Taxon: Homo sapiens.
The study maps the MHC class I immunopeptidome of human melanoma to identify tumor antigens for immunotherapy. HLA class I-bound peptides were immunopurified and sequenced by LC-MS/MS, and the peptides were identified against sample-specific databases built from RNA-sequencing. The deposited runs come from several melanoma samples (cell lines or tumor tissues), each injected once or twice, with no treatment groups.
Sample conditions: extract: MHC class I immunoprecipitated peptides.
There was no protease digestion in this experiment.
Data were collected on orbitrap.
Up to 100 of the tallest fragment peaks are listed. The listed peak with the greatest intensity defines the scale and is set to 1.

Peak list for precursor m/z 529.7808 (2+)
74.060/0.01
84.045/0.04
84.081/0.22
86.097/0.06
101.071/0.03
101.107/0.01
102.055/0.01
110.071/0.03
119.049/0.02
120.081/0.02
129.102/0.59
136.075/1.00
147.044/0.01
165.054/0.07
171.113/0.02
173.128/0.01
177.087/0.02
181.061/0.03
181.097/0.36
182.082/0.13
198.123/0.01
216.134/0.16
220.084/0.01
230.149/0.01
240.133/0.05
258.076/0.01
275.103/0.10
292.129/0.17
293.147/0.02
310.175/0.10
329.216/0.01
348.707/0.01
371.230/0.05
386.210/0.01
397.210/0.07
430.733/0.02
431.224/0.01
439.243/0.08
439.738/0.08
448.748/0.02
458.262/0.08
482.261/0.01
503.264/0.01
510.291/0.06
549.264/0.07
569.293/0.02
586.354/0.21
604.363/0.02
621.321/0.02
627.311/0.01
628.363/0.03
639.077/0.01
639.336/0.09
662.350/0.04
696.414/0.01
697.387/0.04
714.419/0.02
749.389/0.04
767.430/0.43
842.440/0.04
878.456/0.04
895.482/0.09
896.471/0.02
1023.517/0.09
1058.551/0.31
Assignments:
- 182.082: y1 +Y
- 310.175: y2 +K
- 397.210: y3 +S
- 510.291: y4 +L
- 639.336: y5 +E
- 767.430: y6 +K
- 895.482: y7 +Q
- 292.129: b2 +YQ
- 549.264: b4 +KE
- 662.350: b5 +L
- 749.389: b6 +S
- 439.243: b7++ +K
- 293.147: y2-NH3
- 621.321: y5-H2O
- 878.456: y7-NH3
- 439.738: y7-NH3++
- 275.103: b2-NH3
- 430.733: b7-NH3++
- 1058.551: parent
- 198.123: SK-H2O internal
- 216.134: SK internal
- 329.216: LSK internal
- 371.230: KEL internal
- 458.262: KELS internal
- 84.045: imm(E-H2O)
- 84.081: imm(K-NH3)
- 86.097: imm(L/I)
- 101.071: imm(Q)
- 101.107: imm(K)
- 102.055: imm(E)
- 136.075: imm(Y)
Assignment: YQKELSKY
Match probability: 99%
Mods: none | Formula: C49H75N11O15 | Calculated monoisotopic mass: 1057.5444 Da | Precursor mass error: +2.5 ppm | Explained intensity: 66% | Bonds covered: 7 of 7 | From protein: Syntaxin-binding protein 1 (STXBP1, P61764) | Species: Homo sapiens | Residues whose order the peaks leave open: none